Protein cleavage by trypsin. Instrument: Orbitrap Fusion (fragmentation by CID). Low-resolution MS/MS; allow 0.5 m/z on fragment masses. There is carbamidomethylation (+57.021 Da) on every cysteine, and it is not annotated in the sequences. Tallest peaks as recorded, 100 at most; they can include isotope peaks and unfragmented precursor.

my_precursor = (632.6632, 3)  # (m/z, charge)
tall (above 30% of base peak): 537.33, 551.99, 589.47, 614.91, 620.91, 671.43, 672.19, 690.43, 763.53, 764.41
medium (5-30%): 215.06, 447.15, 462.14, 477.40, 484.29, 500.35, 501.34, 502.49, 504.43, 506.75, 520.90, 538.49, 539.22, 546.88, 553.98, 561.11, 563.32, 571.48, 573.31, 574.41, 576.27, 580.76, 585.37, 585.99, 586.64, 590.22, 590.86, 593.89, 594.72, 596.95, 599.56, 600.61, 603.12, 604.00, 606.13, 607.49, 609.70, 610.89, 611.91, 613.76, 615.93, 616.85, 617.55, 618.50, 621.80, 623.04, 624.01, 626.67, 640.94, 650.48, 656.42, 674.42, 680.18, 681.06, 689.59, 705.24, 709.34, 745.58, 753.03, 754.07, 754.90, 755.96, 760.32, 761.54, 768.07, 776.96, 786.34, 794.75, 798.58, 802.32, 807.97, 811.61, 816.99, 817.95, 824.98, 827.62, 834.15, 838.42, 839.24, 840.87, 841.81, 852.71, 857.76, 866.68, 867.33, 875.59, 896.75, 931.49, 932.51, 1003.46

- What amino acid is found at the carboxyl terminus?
  It is lysine (K).

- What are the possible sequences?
  EIKFRPGTEEGDYQVK
P(correct): 0.99

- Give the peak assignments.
  y13++ = 763.53, b12-H2O++ = 671.43, y4+ = 537.33, y14+++ = 551.99, b9-H2O++ = 520.90, y11++ = 611.91, b14-H2O++ = 816.99, y6+ = 709.34, y14++ = 827.62, b11++ = 623.04, y4+ 13C = 538.49, b13-H2O++ = 753.03, b5-H2O+ = 656.42, b5+ = 674.42, y10++ = 563.32, b4-H2O+ = 500.35, y7+ = 838.42, a2+ = 215.06, y7+ 13C = 839.24, y8++ = 484.29